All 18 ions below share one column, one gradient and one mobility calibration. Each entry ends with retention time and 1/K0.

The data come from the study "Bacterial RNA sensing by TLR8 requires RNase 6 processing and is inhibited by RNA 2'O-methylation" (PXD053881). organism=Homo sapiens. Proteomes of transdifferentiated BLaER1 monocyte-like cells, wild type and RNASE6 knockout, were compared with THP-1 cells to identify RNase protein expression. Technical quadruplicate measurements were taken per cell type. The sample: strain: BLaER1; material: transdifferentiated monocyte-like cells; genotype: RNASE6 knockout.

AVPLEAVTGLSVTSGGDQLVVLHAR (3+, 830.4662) RT 80.8 min; 1/K0 = 1.104
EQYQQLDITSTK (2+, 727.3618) RT 34.7 min; 1/K0 = 0.968
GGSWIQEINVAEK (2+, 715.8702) RT 64.8 min; 1/K0 = 0.971
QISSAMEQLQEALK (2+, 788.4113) RT 73.5 min; 1/K0 = 1.028
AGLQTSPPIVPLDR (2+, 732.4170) RT 59.7 min; 1/K0 = 0.999
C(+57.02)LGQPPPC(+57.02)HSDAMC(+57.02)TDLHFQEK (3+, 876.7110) RT 43.4 min; 1/K0 = 0.963
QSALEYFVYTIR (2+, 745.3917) RT 83.6 min; 1/K0 = 0.987
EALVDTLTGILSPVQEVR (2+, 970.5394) RT 89.0 min; 1/K0 = 1.158
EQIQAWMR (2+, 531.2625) RT 39.1 min; 1/K0 = 0.838
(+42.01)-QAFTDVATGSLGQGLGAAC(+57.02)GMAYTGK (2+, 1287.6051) RT 79.6 min; 1/K0 = 1.336
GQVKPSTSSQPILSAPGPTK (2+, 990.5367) RT 28.3 min; 1/K0 = 1.143
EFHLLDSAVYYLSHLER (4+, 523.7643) RT 89.9 min; 1/K0 = 0.837
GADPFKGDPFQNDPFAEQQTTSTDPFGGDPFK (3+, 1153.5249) RT 84.9 min; 1/K0 = 1.067
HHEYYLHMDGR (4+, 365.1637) RT 12.9 min; 1/K0 = 0.712
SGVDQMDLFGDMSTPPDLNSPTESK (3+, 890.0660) RT 81.9 min; 1/K0 = 0.958
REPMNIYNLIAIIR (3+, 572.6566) RT 86.5 min; 1/K0 = 0.830
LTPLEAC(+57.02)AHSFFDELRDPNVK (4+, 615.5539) RT 81.9 min; 1/K0 = 0.880
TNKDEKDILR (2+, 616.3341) RT 7.1 min; 1/K0 = 0.922